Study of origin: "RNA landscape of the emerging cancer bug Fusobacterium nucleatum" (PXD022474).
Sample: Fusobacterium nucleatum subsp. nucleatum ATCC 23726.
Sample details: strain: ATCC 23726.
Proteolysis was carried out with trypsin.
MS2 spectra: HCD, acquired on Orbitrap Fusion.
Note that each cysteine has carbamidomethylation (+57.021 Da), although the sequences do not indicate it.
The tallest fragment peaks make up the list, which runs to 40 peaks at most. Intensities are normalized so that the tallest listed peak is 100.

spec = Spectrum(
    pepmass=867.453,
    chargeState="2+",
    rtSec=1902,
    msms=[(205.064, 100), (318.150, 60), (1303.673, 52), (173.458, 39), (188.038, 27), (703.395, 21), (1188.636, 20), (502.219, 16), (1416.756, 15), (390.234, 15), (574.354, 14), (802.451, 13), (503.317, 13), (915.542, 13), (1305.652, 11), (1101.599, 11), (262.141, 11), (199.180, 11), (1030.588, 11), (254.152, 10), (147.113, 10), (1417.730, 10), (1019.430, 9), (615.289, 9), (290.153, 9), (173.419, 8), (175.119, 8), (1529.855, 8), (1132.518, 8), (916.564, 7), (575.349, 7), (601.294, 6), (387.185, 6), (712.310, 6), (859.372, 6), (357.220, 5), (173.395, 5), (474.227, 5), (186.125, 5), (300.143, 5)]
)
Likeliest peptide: GM(+15.99)LIDSADLVEALKDK
Reliability: 99%
Share of listed intensity explained: 68%
Bond coverage: 14 of 15
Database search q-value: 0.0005
From protein: 2-hydroxyacid dehydrogenase (CJ209_03260, A0A133P5Z4)
Observed mass: 1732.891 Da
Interpreted peaks: 205.064 (b2); 318.150 (b3); 1303.673 (y12); 703.395 (y6); 1188.636 (y11); 1416.756 (y13); 390.234 (y3); 574.354 (y5); 802.451 (y7); 503.317 (y4); 915.542 (y8); 1101.599 (y10); 262.141 (y2); 1030.588 (y9); 254.152 (b3-CH4SO); 147.113 (y1); 615.289 (b6-H2O); 290.153 (a3); 1529.855 (y14); 387.185 (int IDSA); 300.143 (b3-H2O)